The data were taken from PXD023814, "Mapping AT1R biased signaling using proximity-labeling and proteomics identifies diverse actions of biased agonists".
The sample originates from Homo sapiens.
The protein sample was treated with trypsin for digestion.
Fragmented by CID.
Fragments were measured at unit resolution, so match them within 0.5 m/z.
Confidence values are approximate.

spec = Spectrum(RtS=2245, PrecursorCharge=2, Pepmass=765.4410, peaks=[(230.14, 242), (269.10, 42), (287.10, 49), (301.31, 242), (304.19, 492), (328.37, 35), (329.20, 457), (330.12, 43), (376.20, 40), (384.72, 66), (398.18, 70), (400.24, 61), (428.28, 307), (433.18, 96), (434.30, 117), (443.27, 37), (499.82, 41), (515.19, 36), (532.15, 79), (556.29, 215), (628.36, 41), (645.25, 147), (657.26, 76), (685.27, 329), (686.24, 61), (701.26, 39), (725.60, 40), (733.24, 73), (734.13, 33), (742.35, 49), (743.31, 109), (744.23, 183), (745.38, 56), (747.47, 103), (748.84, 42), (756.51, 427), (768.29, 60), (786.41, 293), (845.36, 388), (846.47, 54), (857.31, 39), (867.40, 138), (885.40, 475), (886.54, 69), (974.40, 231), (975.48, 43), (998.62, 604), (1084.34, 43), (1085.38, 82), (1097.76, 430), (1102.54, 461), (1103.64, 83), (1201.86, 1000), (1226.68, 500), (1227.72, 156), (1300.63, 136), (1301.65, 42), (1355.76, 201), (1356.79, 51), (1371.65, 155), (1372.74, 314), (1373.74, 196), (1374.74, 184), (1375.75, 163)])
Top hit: (+229.16)-VVQETVLVEER
Certainty: 0.99
Runners-up: n/a
Modifications: a TMT 6/10/11-plex tag on the N-terminus | Chemical formula: C64[13C]4H117N16[15N]O22 | Calculated monoisotopic mass: 1528.8664 Da | Mass error: +0.7 ppm | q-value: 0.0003 | From protein: Band 4.1-like protein 3 (EPB41L3, Q9Y2J2) | Position in protein: 851-861 | Taxon: Homo sapiens
Assignments: {"y2-NH3": 287.10, "a1": 301.31, "y2": 304.19, "b1": 329.20, "a2": 400.24, "b2": 428.28, "y3": 433.18, "y4-NH3": 515.19, "y4": 532.15, "b3": 556.29, "y5-NH3": 628.36, "y5": 645.25, "a4": 657.26, "b4": 685.27, "b4 13C": 686.24, "y6": 744.23, "y6 13C": 745.38, "p-H2O^2+": 756.51, "b5-H2O": 768.29, "b5": 786.41, "y7": 845.36, "y7 13C": 846.47, "b6-H2O": 867.40, "b6": 885.40, "b6 13C": 886.54, "y8": 974.40, "y8 13C": 975.48, "b7": 998.62, "y9-NH3": 1085.38, "b8": 1097.76, "y9": 1102.54, "y9 13C": 1103.64, "y10": 1201.86, "b9": 1226.68, "b9 13C": 1227.72, "b10": 1355.76, "b10 13C": 1356.79}